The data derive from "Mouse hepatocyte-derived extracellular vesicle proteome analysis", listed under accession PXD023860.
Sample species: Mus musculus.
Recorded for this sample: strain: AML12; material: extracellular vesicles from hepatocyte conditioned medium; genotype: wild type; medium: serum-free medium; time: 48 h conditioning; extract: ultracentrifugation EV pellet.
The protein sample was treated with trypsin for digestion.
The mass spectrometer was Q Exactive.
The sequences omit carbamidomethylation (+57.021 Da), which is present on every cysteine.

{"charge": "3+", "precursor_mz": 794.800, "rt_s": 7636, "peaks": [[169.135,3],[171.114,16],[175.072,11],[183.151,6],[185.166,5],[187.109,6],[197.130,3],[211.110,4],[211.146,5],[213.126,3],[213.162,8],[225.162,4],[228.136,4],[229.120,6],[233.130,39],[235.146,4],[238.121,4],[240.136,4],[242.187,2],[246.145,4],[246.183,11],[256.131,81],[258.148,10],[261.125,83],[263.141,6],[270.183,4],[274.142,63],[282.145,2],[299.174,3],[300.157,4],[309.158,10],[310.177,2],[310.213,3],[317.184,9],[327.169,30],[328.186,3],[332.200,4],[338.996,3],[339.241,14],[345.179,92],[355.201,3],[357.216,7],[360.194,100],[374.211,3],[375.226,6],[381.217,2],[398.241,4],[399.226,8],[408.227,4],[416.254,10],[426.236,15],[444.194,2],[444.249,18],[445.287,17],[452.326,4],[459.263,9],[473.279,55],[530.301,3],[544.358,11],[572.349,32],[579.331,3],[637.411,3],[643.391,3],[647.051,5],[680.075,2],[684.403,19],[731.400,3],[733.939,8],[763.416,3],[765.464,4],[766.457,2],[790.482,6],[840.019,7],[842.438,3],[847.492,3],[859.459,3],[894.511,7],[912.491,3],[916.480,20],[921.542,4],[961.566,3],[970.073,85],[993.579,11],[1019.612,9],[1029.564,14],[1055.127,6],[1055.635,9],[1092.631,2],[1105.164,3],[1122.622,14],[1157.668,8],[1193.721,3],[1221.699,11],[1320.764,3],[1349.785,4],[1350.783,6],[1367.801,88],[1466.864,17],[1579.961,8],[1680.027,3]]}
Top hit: SSVAVPYVIVPLKIGQQEVEVK
Probability correct: 0.99
Mods: none; Chemical formula: C110H184N26O32; Theoretical neutral mass: 2381.3570 Da; Matched intensity: 86%; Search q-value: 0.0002; Measured neutral mass: 2381.378 Da; Order not shown by the fragments: P11-L12, Q17-V19, V21-K22
Identified fragments: y2 246.183; y3 375.226; y6 731.400; y7 859.459; y8 916.480; y9 1029.564; y10 1157.668; y10(2+) 579.331; y12 1367.801; y12(2+) 684.403; y13 1466.864; y13(2+) 733.939; y14 1579.961; y14(2+) 790.482; y15(2+) 840.019; y16(2+) 921.542; y17(2+) 970.073; y18(2+) 1019.612; y19(2+) 1055.127; b2 175.072; b3 274.142; b4 345.179; b5 444.249; y3-H2O 357.216; y7-NH3 842.438; y12-H2O 1349.785; y12-NH3 1350.783; y17-NH3(2+) 961.566; b3-H2O 256.131; b4-H2O 327.169; b5-H2O 426.236; a3 246.145; a4 317.184; a5 416.254; int VP-CO 169.135; int VA 171.114; int PL-CO 183.151; int VI-CO 185.166; int SV 187.109; int VP 197.130; int EV-H2O 211.110; int PL 211.146; int VI 213.162; int EV 229.120; int PY-CO 233.130; int YV-CO 235.146; int SVA-H2O 240.136; int LK 242.187; int SVA 258.148; int PY 261.125; int YV 263.141; int VAV 270.183; int IGQ 299.174; int VEV-H2O 310.177; int IVP 310.213; int VEV 328.186; int PLK 339.241; int VPY 360.194; int PLKI 452.326; int VPYV 459.263; int PYVI 473.279; int PYVIV 572.349; int PLKIGQ 637.411; y19(2+) 13C 1055.635